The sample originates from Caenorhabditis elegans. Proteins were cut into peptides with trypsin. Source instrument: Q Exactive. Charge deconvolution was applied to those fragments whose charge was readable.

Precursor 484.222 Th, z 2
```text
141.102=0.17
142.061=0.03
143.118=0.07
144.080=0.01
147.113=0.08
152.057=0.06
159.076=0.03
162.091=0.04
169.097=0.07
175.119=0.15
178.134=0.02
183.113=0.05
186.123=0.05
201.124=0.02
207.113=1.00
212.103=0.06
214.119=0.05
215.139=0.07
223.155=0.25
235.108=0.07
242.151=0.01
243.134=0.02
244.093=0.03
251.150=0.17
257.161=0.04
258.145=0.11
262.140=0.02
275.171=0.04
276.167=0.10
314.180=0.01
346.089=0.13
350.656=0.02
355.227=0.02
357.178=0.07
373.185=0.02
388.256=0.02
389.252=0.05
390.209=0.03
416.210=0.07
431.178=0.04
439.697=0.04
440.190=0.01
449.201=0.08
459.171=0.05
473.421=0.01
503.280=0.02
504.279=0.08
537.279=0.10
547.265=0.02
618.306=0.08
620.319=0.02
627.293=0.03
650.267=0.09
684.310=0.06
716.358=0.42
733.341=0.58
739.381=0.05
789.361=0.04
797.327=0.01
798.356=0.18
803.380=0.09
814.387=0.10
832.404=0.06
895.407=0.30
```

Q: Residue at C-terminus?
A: That is lysine (K).

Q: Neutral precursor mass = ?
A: Result 966.429 Da; calc: (m/z − 1.00728) × 2.

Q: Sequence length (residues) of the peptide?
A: 8 residues in total.

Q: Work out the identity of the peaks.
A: y1+ (147.113), a2+ (207.113), b2+ (235.108), y2-H2O+ (257.161), y2-NH3+ (258.145), y2+ (275.171), int. DDD (346.089), int. DIQ (357.178), y3+ (388.256), int. DDDI (459.171), y4+ (503.280), y5+ (618.306), y6+ (733.341)

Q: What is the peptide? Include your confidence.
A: SFDDDIQK - 99%